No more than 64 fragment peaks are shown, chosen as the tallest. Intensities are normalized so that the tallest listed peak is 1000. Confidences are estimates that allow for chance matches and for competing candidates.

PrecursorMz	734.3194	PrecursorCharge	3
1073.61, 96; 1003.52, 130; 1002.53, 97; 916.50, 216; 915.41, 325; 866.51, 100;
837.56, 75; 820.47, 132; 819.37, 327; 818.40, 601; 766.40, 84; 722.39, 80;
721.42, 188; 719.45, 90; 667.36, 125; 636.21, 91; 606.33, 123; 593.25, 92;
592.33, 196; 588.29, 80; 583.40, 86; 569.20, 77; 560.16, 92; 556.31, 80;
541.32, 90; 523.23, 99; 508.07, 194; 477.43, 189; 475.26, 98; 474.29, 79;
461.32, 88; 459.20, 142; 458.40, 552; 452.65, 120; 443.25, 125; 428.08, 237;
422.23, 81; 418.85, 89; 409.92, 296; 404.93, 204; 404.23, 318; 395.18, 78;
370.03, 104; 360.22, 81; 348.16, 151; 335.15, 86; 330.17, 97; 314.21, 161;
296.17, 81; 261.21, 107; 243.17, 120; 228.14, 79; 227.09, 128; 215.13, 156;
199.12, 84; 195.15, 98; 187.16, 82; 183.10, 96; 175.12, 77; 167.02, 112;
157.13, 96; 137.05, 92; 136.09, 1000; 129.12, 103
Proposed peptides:
1. S[+79.9663]PFEIIS[+79.9663]PPASPPEMTGQR - 98%
Calculated monoisotopic mass: 2199.9313 Da
Error: +2.3 ppm
Explained intensity: 43%
From protein: Microtubule-associated protein 1A (Map1a, Q9QYR6)
Protein positions: 1762-1780
Fragment ions:
y7: 818.40
y8++: 458.40
y7 M+1: 819.37
y8: 915.41
y7++: 409.92
y8 M+1: 916.50
y5: 592.33
y6: 721.42
b3-H3PO4: 314.21
b4-H3PO4 or y4-H2O: 443.25
b2-H3PO4: 167.02
b4-H2O: 523.23
y9: 1002.53
y1-H2O: 157.13
y10: 1073.61
y5 M+1: 593.25
b5-H2O: 636.21
b4: 541.32
y4: 461.32
y3: 360.22
b5-H3PO4: 556.31
y6 M+1: 722.39
b3-NH3: 395.18
y1: 175.12

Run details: Sample origin: Mus musculus. Instrument = Orbitrap Fusion Lumos. MS2 resolution: low (0.5 m/z tolerance).